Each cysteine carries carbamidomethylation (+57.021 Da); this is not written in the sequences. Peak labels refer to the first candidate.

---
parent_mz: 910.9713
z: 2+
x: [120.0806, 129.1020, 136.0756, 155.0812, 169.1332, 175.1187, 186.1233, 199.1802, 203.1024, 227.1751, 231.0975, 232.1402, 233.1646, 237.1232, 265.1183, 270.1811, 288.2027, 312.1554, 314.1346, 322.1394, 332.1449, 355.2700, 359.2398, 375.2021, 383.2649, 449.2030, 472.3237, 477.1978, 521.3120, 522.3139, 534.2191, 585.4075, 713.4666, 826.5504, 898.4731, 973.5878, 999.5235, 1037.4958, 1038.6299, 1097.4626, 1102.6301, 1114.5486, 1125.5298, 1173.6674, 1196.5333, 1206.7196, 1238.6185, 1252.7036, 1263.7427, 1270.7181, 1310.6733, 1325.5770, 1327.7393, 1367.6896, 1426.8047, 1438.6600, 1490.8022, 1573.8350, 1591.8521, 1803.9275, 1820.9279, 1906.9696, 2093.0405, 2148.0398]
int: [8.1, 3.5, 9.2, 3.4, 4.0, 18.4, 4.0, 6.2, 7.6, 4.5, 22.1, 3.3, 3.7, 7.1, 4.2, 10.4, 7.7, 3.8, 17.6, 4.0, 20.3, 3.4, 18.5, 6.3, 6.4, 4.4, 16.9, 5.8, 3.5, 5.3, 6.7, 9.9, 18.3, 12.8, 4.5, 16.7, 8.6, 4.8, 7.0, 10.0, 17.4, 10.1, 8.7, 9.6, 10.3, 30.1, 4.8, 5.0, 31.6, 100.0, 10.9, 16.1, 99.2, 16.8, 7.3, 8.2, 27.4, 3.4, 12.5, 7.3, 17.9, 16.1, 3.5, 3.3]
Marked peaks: 175.1187 = y1; 232.1402 = y2; 1097.4626 = y9; 1196.5333 = y10; 1325.5770 = y11; 1438.6600 = y12; 270.1811 = b3; 383.2649 = b4; 355.2700 = a4; 1820.9279 = precursor; 120.0806 = immonium F
Possible sequences:
* IGVLIEVNCETDFVGR 85%
Modified residues: only the fixed ones
Monoisotopic mass: 1819.9138 Da
Backbone bonds with an ion: 7 of 15
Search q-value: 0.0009

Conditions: Biological source: Nicotiana benthamiana. Sample details: material: leaf nuclear fractions and isolated Cajal bodies; extract: fluorescence-activated sorted nuclei and particles, crosslink reversed; method: label-free, Orbitrap Exploris 480, top20 HCD; pooled peak list. The enzyme used for digestion was trypsin. Fragment peaks have been charge-reduced to 1+ wherever their charge could be determined.